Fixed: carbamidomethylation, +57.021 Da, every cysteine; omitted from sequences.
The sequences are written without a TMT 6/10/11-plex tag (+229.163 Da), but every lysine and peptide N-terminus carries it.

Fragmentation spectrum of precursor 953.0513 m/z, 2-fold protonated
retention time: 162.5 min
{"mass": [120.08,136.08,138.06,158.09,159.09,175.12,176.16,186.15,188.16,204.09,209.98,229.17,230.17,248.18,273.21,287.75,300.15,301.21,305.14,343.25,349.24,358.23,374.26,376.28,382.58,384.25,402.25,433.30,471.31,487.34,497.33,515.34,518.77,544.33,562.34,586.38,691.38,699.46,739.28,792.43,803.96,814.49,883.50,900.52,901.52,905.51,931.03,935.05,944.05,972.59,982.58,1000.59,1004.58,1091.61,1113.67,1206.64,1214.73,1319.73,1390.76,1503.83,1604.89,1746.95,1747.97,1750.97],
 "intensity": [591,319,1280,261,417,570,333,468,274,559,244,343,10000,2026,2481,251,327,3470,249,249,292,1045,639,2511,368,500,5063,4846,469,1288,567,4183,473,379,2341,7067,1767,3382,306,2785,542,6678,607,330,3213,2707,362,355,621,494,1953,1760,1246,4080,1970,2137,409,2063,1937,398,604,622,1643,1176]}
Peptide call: ATLALDSVLTEEGK
Match confidence: very strong
Mass error: +0.4 ppm | Explained intensity: 83% | Cleavages seen: 13 of 13 | Source protein: A-kinase anchor protein 13 (AKAP13, Q12802) | Location: 900-913 | Species: Homo sapiens
Peak labels:
- 376.28: y1 +K
- 433.30: y2 +G
- 562.34: y3 +E
- 691.38: y4 +E
- 792.43: y5 +T
- 905.51: y6 +L
- 1004.58: y7 +V
- 1091.61: y8 +S
- 1206.64: y9 +D
- 1319.73: y10 +L
- 1390.76: y11 +A
- 1604.89: y13 +TL
- 301.21: b1 +A
- 402.25: b2 +T
- 515.34: b3 +L
- 586.38: b4 +A
- 699.46: b5 +L
- 814.49: b6 +D
- 901.52: b7 +S
- 1000.59: b8 +V
- 1113.67: b9 +L
- 544.33: y3-H2O
- 384.25: b2-H2O
- 497.33: b3-H2O
- 883.50: b7-H2O
- 982.58: b8-H2O
- 273.21: a1
- 374.26: a2
- 487.34: a3
- 972.59: a8
- 944.05: parent-H2O^2
- 300.15: int. ALD
- 230.17: cleaved tag

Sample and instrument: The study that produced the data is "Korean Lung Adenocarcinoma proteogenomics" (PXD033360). The sample was prepared from Homo sapiens. Recorded for this sample: material: lung tissue; clinical group: never-smoker lung adenocarcinoma without EGFR or ALK alteration; extract: tryptic peptides, high-pH reversed-phase fraction, global proteome; fraction: 16. Proteins were subjected to digestion with trypsin. Setup: Q Exactive, HCD.